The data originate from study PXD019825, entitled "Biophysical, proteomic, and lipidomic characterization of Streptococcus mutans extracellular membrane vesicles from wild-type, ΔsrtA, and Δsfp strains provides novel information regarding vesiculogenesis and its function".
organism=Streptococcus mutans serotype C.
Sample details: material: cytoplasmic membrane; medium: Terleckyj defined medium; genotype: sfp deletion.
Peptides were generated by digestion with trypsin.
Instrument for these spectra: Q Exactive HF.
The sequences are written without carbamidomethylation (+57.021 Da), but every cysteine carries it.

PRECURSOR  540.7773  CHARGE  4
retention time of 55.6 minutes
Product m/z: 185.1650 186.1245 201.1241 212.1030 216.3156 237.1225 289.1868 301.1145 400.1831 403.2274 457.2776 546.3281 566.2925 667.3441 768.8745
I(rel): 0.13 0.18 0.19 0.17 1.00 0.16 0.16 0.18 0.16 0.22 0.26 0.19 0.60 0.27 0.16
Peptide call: VDGKDLSKYVAPGYTYNAAK
Est. probability: 60%
Also possible: something unlisted [40%]
Observed mass: 2159.080 Da
Peak labels: 566.2925 = y5, 667.3441 = y6, 403.2274 = y4, 201.1241 = y2-NH3, 289.1868 = y3